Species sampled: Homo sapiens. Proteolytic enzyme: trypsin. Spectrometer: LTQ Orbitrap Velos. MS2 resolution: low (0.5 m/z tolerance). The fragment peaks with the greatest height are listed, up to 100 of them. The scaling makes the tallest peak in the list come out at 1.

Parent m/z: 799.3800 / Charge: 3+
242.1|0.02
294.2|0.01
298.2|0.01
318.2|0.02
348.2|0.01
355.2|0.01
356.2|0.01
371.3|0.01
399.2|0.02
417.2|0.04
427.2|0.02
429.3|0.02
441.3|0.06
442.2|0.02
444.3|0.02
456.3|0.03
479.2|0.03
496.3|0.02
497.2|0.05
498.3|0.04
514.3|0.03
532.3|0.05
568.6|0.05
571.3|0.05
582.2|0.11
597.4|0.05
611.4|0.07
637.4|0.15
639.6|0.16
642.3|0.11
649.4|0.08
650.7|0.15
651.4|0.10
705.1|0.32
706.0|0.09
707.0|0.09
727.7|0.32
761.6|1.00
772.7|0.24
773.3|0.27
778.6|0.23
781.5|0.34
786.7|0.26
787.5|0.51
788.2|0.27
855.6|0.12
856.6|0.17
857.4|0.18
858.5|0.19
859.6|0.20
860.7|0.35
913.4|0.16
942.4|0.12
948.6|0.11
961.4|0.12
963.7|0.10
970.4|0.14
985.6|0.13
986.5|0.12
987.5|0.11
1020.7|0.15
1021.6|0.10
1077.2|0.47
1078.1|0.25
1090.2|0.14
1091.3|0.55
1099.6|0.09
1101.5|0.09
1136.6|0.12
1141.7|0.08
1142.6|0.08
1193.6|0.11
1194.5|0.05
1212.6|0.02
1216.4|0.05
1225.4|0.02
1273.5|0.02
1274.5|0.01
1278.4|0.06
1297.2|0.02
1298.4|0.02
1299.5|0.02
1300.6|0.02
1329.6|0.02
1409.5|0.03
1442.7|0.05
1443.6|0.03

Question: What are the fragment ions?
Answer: 417.2 (y3); 532.3 (y4); 859.6 (y7); 582.2 (y10++); 639.6 (y11++); 705.1 (y12++); 761.6 (y13++); 860.7 (y15++); 942.4 (y16++); 985.6 (y17++); 1091.3 (y19++); 727.7 (y19+++); 427.2 (b4); 496.3 (b5-H2O); 497.2 (b5-NH3); 857.4 (b8-H2O); 858.5 (b8-NH3); 970.4 (b9-H2O); 1101.5 (b10-H2O); 1099.6 (b20-H2O++)

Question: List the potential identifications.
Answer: QSPNSYVVIMNGSC(cam)VEVDVHR(+6) - strong, 90%

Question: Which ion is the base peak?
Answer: The m/z 761.6 peak is y13++, meaning the last 13 residues (IMNGSCVEVDVHR), charge 2+.

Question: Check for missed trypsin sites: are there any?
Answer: None.